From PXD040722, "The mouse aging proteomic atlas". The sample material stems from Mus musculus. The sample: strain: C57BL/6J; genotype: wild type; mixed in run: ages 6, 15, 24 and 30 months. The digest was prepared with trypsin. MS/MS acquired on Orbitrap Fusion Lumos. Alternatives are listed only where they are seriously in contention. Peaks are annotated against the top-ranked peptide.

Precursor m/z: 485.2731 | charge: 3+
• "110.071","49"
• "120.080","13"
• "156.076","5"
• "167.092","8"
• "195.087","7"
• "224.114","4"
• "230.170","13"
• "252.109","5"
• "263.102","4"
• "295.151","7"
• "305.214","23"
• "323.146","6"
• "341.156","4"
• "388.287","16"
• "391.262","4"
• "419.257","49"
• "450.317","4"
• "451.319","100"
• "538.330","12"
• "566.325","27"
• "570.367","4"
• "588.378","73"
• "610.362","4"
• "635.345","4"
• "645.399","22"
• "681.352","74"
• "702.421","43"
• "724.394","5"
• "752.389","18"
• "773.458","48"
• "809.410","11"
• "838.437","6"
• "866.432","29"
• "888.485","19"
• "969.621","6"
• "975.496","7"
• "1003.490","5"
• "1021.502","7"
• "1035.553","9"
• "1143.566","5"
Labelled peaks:
- y1, 451.319
- y2, 588.378
- y3, 645.399
- y4, 702.421
- y5, 773.458
- y6, 888.485
- y7, 1035.553
- b1, 419.257
- b2, 566.325
- b3, 681.352
- b4, 752.389
- b5, 809.410
- b6, 866.432
- b7, 1003.490
- y2-18, 570.367
- a1, 391.262
- a2, 538.330
- a4, 724.394
- a6, 838.437
- a7, 975.496
- internal GH-28, 167.092
- internal GH, 195.087
- internal GGH, 252.109
- internal FN(deam), 263.102
- internal AGGH, 323.146
- imm(H), 110.071
- imm(F), 120.080
- cleaved tag, 305.214
Candidates:
* (tmtpro)-NFN(deam)AGGHK(tmtpro)	high
Mods: a TMTpro tag on the N-terminus, deamidation on N3 and a TMTpro tag on K8 | Backbone bonds with an ion: 7 of 7 | Protein: Non-selective voltage-gated ion channel VDAC3 (Vdac3, Q60931) | Stretches of unproven order: none